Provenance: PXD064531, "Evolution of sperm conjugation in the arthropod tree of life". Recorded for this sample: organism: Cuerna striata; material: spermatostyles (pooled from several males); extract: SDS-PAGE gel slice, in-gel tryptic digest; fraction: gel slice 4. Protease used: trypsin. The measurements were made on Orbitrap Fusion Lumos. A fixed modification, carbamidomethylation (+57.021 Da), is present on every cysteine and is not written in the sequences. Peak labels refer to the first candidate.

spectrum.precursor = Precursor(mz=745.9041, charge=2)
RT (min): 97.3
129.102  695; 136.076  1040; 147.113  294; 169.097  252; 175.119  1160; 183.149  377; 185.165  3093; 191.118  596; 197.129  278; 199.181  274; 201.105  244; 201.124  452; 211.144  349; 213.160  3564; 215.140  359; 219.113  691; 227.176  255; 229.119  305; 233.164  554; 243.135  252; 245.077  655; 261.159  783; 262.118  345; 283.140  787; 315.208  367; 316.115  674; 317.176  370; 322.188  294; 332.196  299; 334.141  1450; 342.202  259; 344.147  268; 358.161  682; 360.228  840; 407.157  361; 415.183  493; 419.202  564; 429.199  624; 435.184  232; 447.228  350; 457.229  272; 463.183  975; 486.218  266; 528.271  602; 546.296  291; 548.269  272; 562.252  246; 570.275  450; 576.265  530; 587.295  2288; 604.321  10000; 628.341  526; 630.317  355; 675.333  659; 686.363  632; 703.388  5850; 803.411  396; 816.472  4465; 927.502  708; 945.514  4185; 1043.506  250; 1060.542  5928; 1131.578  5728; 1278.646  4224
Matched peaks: internal-PA at 169.10, y1 at 175.12, a2 at 185.17, internal-FA-CO at 191.12, internal-VP at 197.13, b2 at 213.16, internal-EI-CO at 215.14, internal-FA at 219.11, internal-LF-CO at 233.16, internal-EI at 243.14, internal-DE at 245.08, internal-LF at 261.16, internal-NF at 262.12, internal-PAN at 283.14, internal-ADE at 316.12, y2 at 322.19, internal-LFA at 332.20, internal-FAD at 334.14, internal-EIV at 342.20, internal-DEI at 358.16, b3 at 360.23, y3-NH3 at 419.20, internal-ADEI at 429.20, internal-DEIV at 457.23, internal-FADE at 463.18, b5 at 546.30, y5-NH3 at 587.30, y5 at 604.32, b6 at 675.33, y6-NH3 at 686.36, y6 at 703.39, y7 at 816.47, y8-H2O at 927.50, y8 at 945.51, y9-NH3 at 1043.51, y9 at 1060.54, y10 at 1131.58, y11 at 1278.65
Top candidate: VLFADEIVPANFR
Match probability: 99%
Chemical formula: C70H107N17O19
Share of listed intensity explained: 86%
Precursor neutral mass: 1489.794 Da
Residues the ladder does not order: V1-L2, P9-N11